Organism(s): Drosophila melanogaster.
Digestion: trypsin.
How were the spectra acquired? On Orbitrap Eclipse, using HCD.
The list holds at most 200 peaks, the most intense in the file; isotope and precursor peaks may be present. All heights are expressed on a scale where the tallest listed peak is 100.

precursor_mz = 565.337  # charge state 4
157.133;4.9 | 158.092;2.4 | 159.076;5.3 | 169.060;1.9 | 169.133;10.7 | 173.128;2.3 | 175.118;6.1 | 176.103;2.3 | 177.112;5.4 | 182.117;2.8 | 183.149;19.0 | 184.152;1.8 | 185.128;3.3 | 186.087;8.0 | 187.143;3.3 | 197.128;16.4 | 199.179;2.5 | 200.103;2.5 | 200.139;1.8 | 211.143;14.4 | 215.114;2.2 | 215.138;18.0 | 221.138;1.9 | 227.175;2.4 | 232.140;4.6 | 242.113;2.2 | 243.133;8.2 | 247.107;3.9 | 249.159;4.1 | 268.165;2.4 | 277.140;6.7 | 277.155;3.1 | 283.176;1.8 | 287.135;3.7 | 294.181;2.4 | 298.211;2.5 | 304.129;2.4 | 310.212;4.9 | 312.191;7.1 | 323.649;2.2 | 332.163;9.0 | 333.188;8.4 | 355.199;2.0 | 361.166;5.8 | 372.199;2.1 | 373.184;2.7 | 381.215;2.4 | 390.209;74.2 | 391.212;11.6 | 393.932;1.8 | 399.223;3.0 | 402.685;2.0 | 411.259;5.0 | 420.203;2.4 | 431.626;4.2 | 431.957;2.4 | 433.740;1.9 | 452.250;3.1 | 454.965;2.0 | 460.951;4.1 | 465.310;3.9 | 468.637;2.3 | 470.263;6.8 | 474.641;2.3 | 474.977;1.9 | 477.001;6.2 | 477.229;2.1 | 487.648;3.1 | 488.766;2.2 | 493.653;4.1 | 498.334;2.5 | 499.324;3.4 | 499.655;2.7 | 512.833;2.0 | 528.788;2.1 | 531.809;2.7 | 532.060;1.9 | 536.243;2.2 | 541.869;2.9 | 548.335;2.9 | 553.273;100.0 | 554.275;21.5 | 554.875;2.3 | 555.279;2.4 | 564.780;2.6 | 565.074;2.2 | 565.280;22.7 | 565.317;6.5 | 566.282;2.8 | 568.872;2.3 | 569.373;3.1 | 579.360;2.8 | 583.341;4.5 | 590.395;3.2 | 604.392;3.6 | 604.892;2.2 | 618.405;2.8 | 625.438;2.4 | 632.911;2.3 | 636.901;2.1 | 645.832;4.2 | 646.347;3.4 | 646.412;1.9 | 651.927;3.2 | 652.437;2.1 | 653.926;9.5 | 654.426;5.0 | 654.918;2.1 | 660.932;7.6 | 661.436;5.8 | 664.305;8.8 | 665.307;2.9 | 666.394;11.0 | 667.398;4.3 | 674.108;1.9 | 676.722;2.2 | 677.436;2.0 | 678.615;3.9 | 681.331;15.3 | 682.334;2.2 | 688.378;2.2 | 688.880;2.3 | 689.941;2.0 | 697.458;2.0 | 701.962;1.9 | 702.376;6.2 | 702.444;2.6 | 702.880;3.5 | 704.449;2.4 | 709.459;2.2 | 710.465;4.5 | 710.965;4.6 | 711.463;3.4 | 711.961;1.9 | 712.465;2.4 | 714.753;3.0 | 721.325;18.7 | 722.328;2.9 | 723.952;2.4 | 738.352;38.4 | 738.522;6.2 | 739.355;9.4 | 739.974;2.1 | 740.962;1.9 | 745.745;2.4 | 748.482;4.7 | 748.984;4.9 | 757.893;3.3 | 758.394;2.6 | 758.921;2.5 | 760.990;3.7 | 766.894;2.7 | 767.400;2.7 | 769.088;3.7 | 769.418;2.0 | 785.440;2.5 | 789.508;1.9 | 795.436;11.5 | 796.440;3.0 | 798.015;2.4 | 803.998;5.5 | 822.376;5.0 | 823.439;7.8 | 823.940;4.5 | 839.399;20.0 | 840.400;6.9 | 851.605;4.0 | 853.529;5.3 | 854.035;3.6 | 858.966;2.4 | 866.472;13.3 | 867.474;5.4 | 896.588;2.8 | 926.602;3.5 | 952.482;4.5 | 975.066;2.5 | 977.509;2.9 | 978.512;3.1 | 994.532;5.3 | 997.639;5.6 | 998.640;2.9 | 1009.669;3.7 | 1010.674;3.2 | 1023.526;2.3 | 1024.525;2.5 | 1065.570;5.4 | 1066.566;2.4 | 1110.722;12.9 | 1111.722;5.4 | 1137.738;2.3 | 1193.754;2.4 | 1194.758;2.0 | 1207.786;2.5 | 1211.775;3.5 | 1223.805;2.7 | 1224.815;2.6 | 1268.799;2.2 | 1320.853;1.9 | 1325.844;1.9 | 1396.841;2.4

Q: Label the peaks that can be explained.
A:
int AL-CO: 157.13
y1-NH3: 158.09
int SA: 159.08
a2: 169.13
y1: 175.12
int PL-CO: 183.15
int PL-CO iso1: 184.15
int AL: 185.13
int GQ: 186.09
int LT-CO: 187.14
b2: 197.13
int IL-CO: 199.18
int KA: 200.14
int PL: 211.14
y2-NH3: 215.11
int LT: 215.14
int IL: 227.18
y2: 232.14
y5^2: 277.14
int TGQ: 287.14
int PLT-H2O: 294.18
int ILA: 298.21
b3: 310.21
int PLT: 312.19
y6-H2O^2: 332.16
y3: 333.19
y7-NH3^2: 361.17
y4-H2O: 372.20
y4-NH3: 373.18
y4: 390.21
y4 iso1: 391.21
int PLTS: 399.22
b4: 411.26
y8^2: 420.20
int PLTSA: 470.26
y5-NH3: 536.24
y5: 553.27
y5 iso1: 554.28
y5 iso2: 555.28
int PLTSAL: 583.34
b12^2: 618.41
b13^2: 653.93
b13^2 iso1: 654.43
y6-NH3: 664.31
y6-NH3 iso1: 665.31
y6: 681.33
y6 iso1: 682.33
b14^2: 710.47
b14^2 iso1: 710.97
b14^2 iso2: 711.46
b14^2 iso3: 711.96
y7-NH3: 721.33
y7-NH3 iso1: 722.33
y7: 738.35
y7 iso1: 739.36
b15^2: 760.99
b16^2: 789.51
y8-NH3: 822.38
y8: 839.40
y8 iso1: 840.40
b17^2: 853.53
b17^2 iso1: 854.04
y9: 952.48
y19^2: 975.07
y10: 1023.53
y10 iso1: 1024.53

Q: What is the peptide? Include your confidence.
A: VPLTSALKAKILALTGQYGTGR
Conf.: 0.99
Not ruled out: n/a
Probable co-eluting peptide: IELYAEKVAARGLC(+57.02)AIAQAESLRYK/5 at m/z 565.51, with b2 243.13, y4 579.36, y5 666.39, y6 795.44, y7 866.47, y8 994.53, y9 1065.57